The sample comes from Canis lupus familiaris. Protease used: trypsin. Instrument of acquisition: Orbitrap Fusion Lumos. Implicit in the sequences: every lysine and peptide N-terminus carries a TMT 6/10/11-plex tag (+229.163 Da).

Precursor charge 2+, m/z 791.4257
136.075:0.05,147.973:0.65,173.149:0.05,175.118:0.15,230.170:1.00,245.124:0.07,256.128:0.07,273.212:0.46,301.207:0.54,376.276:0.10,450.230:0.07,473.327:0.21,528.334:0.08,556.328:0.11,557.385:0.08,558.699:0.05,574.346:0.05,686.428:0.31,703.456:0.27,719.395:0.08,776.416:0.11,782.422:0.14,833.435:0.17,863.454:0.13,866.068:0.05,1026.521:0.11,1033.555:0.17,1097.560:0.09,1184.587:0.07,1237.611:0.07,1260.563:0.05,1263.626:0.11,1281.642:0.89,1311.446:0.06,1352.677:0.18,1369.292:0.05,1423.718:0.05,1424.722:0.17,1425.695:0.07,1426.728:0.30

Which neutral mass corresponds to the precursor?
By the relation M = (m/z − 1.00728) × 2, M is 1580.837 Da.

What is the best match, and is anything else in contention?
- APSAYGGLSVSTSR: very high

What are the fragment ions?
136.075	imm Y
175.118	y1
230.170	intact tag
245.124	y2-NH3
256.128	PSA internal
273.212	a1
301.207	b1
450.230	y4
528.334	a4
556.328	b4
719.395	b5
776.416	b6
782.422	precursor-H2O^2
833.435	b7
863.454	y9
1026.521	y10
1033.555	b9
1097.560	y11
1184.587	y12
1263.626	y13-H2O
1281.642	y13

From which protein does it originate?
Keratin, type I cytoskeletal 14 (KRT15, A0A8C0S817), residues 87 to 100; the same sequence is also encoded elsewhere (other genes: 2).

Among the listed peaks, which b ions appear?
b1, b4, b5, b6, b7 and b9.

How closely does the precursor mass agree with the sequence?
Since the calculated m/z is 791.4253, the error works out to +0.5 ppm.

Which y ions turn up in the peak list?
y1, y4, y9, y10, y11, y12 and y13.